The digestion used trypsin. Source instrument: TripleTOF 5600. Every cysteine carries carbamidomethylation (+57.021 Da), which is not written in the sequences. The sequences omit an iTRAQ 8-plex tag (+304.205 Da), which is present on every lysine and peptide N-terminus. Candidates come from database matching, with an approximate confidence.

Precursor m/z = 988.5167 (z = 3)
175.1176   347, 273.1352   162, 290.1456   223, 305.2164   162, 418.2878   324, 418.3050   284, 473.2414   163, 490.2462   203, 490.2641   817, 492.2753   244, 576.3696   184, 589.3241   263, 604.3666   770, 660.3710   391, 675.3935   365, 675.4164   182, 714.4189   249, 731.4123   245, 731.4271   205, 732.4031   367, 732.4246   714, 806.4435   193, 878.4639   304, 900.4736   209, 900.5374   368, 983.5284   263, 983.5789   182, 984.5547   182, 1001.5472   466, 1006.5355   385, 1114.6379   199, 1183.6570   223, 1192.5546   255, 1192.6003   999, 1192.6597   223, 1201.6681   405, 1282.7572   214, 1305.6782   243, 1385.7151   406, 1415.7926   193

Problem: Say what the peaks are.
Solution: y(1) +R = 175.1176 | y(2) +D = 290.1456 | y(4) +SI = 490.2641 | y(5) +V = 589.3241 | y(6) +A = 660.3710 | y(7) +A = 731.4123 | y(8) +F = 878.4639 | y(9) +Q = 1006.5355 | y(11) +GE = 1192.6003 | y(12) +I = 1305.6782 | b(1) +L = 418.3050 | b(3) +GE = 604.3666 | b(4) +A = 675.3935 | b(5) +G = 732.4246 | b(8) +PAT = 1001.5472 | b(9) +L = 1114.6379 | b(10) +S = 1201.6681 | b(12) +VD = 1415.7926 | y(4)-NH3 = 473.2414 | b(5)-H2O = 714.4189 | b(8)-H2O = 983.5284 | b(10)-H2O = 1183.6570 | a(3) = 576.3696

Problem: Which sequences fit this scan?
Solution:
- LGEAGPATLSVDENIGEQFAAVSIDR	0.99

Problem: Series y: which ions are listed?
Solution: y1, y2, y4, y5, y6, y7, y8, y9, y11 and y12.